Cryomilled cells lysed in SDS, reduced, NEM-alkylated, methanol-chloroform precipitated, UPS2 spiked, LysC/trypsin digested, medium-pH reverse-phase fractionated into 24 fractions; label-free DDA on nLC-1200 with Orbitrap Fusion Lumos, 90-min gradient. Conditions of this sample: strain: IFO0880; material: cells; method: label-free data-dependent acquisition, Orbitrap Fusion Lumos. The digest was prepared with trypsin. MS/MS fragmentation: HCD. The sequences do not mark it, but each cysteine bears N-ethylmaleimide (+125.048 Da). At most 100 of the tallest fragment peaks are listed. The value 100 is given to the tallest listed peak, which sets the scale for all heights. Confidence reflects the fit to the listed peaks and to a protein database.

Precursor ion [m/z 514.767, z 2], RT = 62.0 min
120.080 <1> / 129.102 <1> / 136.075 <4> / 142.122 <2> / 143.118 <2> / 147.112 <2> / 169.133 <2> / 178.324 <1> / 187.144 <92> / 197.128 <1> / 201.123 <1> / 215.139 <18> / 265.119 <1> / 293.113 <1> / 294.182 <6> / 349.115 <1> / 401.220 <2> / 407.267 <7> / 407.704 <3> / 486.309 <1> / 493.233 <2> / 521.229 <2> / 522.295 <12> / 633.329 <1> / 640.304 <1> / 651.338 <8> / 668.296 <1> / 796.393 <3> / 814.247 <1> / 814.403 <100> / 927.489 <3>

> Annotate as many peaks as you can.
120.080 immonium F, 129.102 y1-H2O+, 136.075 immonium Y, 147.112 y1+, 187.144 a2+, 197.128 b2-H2O+, 215.139 b2+, 265.119 internal YE-CO, 293.113 internal YE, 294.182 y2+, 407.267 y3+, 407.704 y6++, 521.229 internal IYEN[Deamidated], 522.295 y4+, 633.329 y5-H2O+, 651.338 y5+, 796.393 y6-H2O+, 814.403 y6+, 927.489 y7+

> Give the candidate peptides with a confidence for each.
TIYEN[Deamidated]LFK
How sure: near certain, 99%
Other contenders: n/a

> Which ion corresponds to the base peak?
At m/z 814.403: y6+, corresponding to the last 6 residues (YENLFK), charge 1+.

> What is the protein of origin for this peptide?
BY PROTMAP: gi|472588454|gb|EMS25926.1| 40S ribosomal protein s10 [Rhodosporidium toruloides NP11] gi|647396246|emb|CDR38270.1| RHTO0S03e07228g1_1 [Rhodosporidium toruloides] (FGENESH: predicted gene_1.568, A0A0K3C7U8, Rhodotorula toruloides), residues 10 to 17 (other genes whose proteins hold it: 1).

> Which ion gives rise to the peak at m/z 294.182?
That's y2+ at m/z 294.182, in other words the last 2 residues (FK), charge 1+.